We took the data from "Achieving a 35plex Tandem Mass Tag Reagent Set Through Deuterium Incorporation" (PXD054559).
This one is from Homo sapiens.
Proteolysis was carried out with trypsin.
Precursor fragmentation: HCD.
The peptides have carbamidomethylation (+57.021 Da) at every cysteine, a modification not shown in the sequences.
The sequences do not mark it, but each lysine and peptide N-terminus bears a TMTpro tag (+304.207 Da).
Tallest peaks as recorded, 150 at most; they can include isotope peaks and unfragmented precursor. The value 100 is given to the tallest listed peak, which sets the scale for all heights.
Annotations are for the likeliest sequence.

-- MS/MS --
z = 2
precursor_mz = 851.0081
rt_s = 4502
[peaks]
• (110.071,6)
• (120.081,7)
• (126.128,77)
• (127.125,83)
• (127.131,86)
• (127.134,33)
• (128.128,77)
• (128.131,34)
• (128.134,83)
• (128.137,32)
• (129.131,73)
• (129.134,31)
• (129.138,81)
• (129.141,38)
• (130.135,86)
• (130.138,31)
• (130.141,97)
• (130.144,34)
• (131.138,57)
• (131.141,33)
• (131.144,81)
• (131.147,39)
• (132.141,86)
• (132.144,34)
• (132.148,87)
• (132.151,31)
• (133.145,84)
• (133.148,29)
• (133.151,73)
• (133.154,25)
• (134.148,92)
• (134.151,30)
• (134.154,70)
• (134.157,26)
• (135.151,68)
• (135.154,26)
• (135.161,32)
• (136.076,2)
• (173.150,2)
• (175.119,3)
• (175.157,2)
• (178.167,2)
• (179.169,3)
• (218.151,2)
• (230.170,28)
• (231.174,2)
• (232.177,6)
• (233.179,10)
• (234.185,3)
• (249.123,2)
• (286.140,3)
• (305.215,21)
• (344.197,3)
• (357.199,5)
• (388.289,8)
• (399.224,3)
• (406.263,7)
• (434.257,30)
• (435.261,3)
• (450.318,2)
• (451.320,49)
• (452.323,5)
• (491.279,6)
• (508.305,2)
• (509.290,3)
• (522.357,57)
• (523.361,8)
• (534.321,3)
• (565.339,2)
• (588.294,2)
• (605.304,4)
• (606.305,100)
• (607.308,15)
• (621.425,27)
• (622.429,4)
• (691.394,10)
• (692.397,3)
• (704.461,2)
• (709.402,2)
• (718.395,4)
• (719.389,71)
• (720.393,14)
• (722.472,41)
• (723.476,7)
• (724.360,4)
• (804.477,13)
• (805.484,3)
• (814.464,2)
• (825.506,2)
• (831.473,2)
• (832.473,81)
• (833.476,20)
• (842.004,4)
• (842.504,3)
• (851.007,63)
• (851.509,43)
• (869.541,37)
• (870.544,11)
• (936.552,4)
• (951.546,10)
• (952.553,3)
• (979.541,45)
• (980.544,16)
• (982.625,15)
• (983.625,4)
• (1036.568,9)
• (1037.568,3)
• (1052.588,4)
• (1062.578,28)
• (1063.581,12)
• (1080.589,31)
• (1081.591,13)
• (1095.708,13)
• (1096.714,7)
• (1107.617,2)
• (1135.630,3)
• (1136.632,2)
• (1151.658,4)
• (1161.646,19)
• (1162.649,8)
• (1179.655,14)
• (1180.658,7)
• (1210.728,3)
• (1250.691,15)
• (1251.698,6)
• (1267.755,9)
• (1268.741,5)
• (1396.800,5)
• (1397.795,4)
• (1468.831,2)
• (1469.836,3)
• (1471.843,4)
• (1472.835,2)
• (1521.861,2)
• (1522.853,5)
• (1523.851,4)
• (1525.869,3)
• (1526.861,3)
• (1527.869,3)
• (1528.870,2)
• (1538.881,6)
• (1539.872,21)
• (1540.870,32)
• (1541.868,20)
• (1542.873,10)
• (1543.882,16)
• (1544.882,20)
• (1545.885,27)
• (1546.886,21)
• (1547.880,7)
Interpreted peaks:
mz,ion
451.320,y1
522.357,y2
621.425,y3
722.472,y4
869.541,y5
982.625,y6
1095.708,y7
1210.728,y8
1267.755,y9
434.257,b1
491.279,b2
606.305,b3
719.389,b4
832.473,b5
979.541,b6
1080.589,b7
1179.655,b8
1250.691,b9
704.461,y4-H2O
588.294,b3-H2O
814.464,b5-H2O
1062.578,b7-H2O
1161.646,b8-H2O
406.263,a1
691.394,a4
804.477,a5
951.546,a6
1052.588,a7
1151.658,a8
842.004,p-H2O^2+
851.007,p^2+
249.123,int FT
286.140,int GDL
399.224,int GDLL
120.081,Imm-F
305.215,whole tag
126.128,tag reporter
127.125,tag reporter
127.131,tag reporter
127.134,tag reporter
128.128,tag reporter
128.131,tag reporter
128.134,tag reporter
128.137,tag reporter
129.131,tag reporter
129.134,tag reporter
129.138,tag reporter
129.141,tag reporter
130.135,tag reporter
130.138,tag reporter
130.141,tag reporter
130.144,tag reporter
131.138,tag reporter
131.141,tag reporter
131.144,tag reporter
131.147,tag reporter
132.141,tag reporter
132.144,tag reporter
132.148,tag reporter
132.151,tag reporter
133.145,tag reporter
133.148,tag reporter
133.151,tag reporter
133.154,tag reporter
134.148,tag reporter
134.151,tag reporter
134.154,tag reporter
134.157,tag reporter
135.151,tag reporter
135.154,tag reporter
135.161,tag reporter
435.261,b1 isotope
452.323,y1 isotope
523.361,y2 isotope
607.308,b3 isotope
622.429,y3 isotope
692.397,a4 isotope
720.393,b4 isotope
723.476,y4 isotope
805.484,a5 isotope
833.476,b5 isotope
842.504,p-H2O^2+ isotope
851.509,p^2+ isotope
870.544,y5 isotope
952.553,a6 isotope
980.544,b6 isotope
983.625,y6 isotope
1063.581,b7-H2O isotope
1081.591,b7 isotope
1096.714,y7 isotope
1162.649,b8-H2O isotope
1180.658,b8 isotope
1251.698,b9 isotope
Likeliest peptide: EGDLLFTVAK
Confidence: 0.99
Formula: C66[13C]14H131N13[15N]4O22 | Protein: Eukaryotic translation initiation factor 3 subunit I (EIF3I, Q13347) | Location: 21-30 | Species: Homo sapiens | Observed mass: 1700.002 Da